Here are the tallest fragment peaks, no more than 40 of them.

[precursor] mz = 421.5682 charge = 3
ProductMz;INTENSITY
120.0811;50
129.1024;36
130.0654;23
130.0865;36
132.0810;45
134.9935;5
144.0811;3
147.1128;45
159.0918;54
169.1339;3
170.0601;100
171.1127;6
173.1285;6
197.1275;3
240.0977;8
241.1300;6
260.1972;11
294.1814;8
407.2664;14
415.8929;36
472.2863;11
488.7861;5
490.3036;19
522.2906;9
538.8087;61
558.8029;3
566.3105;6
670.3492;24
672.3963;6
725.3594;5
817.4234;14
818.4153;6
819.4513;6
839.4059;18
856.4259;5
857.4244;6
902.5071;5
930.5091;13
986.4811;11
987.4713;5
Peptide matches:
#1 WTRPSLDFLK 99%
Calculated monoisotopic mass: 1261.6819 Da | Share of listed intensity explained: 54% | Cleavages seen: 6 of 9 | From protein: Protein FAM53A (FAM53A, Q6NSI3) | Protein positions: 282-291 | Taxon: Homo sapiens | Residues whose order the peaks leave open: T2-R3, P4-L6
Ions assigned: [(147.1128, "y1"), (260.1972, "y2"), (407.2664, "y3"), (522.2906, "y4"), (819.4513, "y7"), (538.8087, "y9++"), (856.4259, "b7"), (558.8029, "b9++"), (129.1024, "y1-H2O"), (130.0865, "y1-NH3"), (839.4059, "b7-NH3"), (986.4811, "b8-NH3"), (415.8929, "parent-NH3+++"), (120.0811, "immonium F"), (159.0918, "immonium W"), (857.4244, "b7 isotope")]

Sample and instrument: Source species: Homo sapiens. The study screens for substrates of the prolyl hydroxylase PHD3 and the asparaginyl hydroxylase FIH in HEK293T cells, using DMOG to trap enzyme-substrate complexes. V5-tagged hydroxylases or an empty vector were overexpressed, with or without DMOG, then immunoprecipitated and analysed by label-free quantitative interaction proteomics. The sample: strain: HEK293T; medium: DMEM with 10% fetal calf serum and 2 mM glutamine; method: Q Exactive, HCD, label-free. Peptides were produced with trypsin as the protease. The method of fragmentation was HCD.